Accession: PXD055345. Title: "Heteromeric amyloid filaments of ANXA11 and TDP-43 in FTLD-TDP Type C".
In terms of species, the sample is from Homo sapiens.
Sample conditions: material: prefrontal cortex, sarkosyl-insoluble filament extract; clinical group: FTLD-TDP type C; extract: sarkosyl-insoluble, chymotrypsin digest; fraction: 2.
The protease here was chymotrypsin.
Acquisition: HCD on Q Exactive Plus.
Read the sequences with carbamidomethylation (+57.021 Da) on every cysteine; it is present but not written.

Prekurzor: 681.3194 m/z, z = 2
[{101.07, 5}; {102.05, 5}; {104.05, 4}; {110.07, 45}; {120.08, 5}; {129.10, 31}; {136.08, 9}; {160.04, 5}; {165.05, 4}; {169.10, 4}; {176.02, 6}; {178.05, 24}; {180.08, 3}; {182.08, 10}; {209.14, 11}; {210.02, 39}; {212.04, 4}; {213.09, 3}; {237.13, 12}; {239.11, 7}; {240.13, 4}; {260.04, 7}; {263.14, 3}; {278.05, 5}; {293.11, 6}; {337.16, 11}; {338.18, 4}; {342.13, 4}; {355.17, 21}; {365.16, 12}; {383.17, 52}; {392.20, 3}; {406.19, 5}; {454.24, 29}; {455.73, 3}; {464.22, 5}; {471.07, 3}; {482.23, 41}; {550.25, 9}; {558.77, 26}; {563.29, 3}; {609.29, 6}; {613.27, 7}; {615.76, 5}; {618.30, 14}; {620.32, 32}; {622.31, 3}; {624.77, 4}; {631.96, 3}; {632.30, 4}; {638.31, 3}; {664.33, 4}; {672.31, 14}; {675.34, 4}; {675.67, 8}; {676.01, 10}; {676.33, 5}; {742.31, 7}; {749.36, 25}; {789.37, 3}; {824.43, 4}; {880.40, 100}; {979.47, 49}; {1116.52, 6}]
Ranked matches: {"SGTHVMEGSGRML": "near certain"}
PTMs: none
Molecular formula: C54H92N18O19S2
Explained intensity: 67%
Bond coverage: 9 of 12
Organism: Homo sapiens
Precursor neutral mass: 1360.624 Da
Peak assignments: y2 263.14 | y5 563.29 | y6 620.32 | y7 749.36 | y8 880.40 | y9 979.47 | y10 1116.52 | y10(2+) 558.77 | y11(2+) 609.29 | b4 383.17 | b5 482.23 | b6 613.27 | b7 742.31 | b11(2+) 550.25 | b12(2+) 615.76 | b4-H2O 365.16 | b5-H2O 464.22 | a4 355.17 | a5 454.24 | precursor-H2O(2+) 672.31 | int. HV-CO 209.14 | int. HV 237.13 | int. TH 239.11 | int. THV 338.18 | Imm-E 102.05 | Imm-M 104.05 | Imm-H 110.07